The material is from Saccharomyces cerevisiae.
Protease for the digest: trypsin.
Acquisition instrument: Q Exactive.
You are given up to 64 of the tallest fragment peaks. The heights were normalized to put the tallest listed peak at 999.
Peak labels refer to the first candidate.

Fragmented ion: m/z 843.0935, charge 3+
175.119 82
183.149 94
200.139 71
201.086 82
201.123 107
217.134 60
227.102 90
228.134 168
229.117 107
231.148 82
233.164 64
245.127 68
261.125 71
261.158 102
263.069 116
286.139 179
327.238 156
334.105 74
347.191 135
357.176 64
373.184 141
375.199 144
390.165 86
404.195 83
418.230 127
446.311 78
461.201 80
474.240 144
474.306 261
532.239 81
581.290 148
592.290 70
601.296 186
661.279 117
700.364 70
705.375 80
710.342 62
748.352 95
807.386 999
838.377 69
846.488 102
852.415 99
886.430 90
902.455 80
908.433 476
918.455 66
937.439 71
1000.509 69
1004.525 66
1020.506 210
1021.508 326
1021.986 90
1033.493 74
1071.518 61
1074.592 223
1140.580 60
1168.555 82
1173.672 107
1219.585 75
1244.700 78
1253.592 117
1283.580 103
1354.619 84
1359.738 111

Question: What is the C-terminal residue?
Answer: It is lysine (K).

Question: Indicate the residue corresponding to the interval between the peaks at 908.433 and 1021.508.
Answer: The gap amounts to 113.075; the matching residue is leucine or isoleucine (L/I) at residue mass 113.084.

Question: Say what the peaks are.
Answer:
ion	m/z
y3	347.191
y4	418.230
y5	581.290
y6	710.342
y7	807.386
y7^2	404.195
y8	908.433
y9	1021.508
y10	1168.555
y11	1283.580
y12	1354.619
b3	327.238
b4	474.306
b7	846.488
b9	1074.592
b10	1173.672
b11	1244.700
b12	1359.738
y11-CH4SO	1219.585
a4	446.311
internal AE	201.086
internal LD-CO	201.123
internal FP-CO	217.134
internal PE	227.102
internal LD	229.117
internal FP	245.127
internal M[+15.9949]L	261.125
internal DM[+15.9949]	263.069
internal DVA	286.139
internal ADM[+15.9949]	334.105
internal QLD	357.176
internal PFQ	373.184
internal PEY	390.165
internal PEYA	461.201
internal PEYAA	532.239
internal PFQLD	601.296
internal PEYAAE	661.279
internal PFQLDV	700.364

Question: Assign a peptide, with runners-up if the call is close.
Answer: KVVFPFQLDVADM[+15.9949]LTPEYAAEK (high, 90%)

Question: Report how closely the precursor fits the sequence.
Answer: That is an error of -5.1 ppm, since the calculated m/z is 843.0978.